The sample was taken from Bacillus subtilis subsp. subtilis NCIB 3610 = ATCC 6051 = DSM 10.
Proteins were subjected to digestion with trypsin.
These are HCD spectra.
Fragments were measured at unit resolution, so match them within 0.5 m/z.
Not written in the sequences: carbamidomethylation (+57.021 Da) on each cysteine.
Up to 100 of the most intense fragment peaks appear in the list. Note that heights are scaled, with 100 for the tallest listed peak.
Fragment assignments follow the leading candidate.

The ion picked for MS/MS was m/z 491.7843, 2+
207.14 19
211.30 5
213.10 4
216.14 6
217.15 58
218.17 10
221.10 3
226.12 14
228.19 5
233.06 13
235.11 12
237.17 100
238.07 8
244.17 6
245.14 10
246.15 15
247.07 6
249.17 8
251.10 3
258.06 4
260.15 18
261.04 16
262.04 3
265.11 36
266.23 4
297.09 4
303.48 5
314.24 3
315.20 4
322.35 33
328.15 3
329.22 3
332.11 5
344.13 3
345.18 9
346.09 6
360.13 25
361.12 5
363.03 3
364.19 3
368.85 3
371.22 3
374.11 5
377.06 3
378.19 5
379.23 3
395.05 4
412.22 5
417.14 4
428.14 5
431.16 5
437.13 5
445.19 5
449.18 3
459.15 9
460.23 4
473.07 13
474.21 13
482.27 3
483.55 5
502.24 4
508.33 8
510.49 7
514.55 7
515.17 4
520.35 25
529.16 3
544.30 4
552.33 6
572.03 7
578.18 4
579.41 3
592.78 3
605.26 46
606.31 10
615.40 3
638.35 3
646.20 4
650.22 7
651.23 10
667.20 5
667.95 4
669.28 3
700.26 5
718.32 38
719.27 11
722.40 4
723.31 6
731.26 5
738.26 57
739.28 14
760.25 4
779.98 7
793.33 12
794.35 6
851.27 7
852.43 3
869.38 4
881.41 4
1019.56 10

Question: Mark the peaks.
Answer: 237.17 -> a2; 246.15 -> y2; 265.11 -> b2; 345.18 -> y3; 360.13 -> b3-H2O; 361.12 -> b3-H2O isotope; 378.19 -> b3; 508.33 -> y4; 605.26 -> y5; 606.31 -> y5 isotope; 638.35 -> b5; 718.32 -> y6; 881.41 -> y7

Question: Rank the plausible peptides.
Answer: {"TYLPYVVK": "99%"}

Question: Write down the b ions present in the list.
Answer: b2, b3 and b5.

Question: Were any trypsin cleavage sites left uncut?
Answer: No missed cleavages.